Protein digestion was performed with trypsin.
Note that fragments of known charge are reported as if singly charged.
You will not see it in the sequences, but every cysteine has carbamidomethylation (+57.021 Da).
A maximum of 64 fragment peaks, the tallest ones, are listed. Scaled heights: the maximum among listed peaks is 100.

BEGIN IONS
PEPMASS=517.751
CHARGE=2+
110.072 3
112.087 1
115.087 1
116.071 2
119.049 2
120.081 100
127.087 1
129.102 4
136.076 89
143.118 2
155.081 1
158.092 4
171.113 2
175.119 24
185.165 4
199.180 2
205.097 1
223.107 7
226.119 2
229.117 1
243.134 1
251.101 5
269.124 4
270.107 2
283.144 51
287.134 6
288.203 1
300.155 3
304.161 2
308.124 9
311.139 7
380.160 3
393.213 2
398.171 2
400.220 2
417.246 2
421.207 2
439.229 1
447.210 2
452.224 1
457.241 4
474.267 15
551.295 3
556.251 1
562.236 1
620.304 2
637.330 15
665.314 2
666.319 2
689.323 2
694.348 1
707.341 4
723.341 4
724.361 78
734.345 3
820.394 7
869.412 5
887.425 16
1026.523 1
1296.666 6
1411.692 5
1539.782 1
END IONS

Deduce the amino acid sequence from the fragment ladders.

In neutral form, the 2+ precursor at m/z 517.751 has a mass of 1033.487 Da.

y fragments, read from the C-terminus, starting with one water and one proton (19.018):
y1 175.119: +156.101 = R
y2 304.161: +129.042 = E
y3 417.246: +113.085 = L/I
y4 474.267: +57.021 = G
y5 637.330: +163.063 = Y
y6 724.361: +87.031 = S
y7 887.425: +163.064 = Y
Difference between MH+ and the last y ion: 147.07 = F

b ions in order from the N-terminus, measured from a proton (1.007):
b2 311.139: +310.132 = a gap that could be F + Y
b3 398.171: +87.032 = S

matched_peptide = FYSYGLER; calculated_mass = 1033.487 Da. The mass differences alone cannot distinguish L from I.

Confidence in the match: near certain, 99%
Fragment matches:
mz,ion
175.119,y1
304.161,y2
417.246,y3
474.267,y4
637.330,y5
724.361,y6
887.425,y7
311.139,b2
398.171,b3
158.092,y1-NH3
287.134,y2-NH3
400.220,y3-NH3
457.241,y4-NH3
620.304,y5-NH3
707.341,y6-NH3
869.412,y7-H2O
380.160,b3-H2O
283.144,a2
143.118,internal-GL-CO
171.113,internal-GL
223.107,internal-YS-CO
243.134,internal-LE
251.101,internal-YS
300.155,internal-GLE
308.124,internal-SYG
421.207,internal-SYGL
112.087,imm. R-NH3
120.081,imm. F
136.076,imm. Y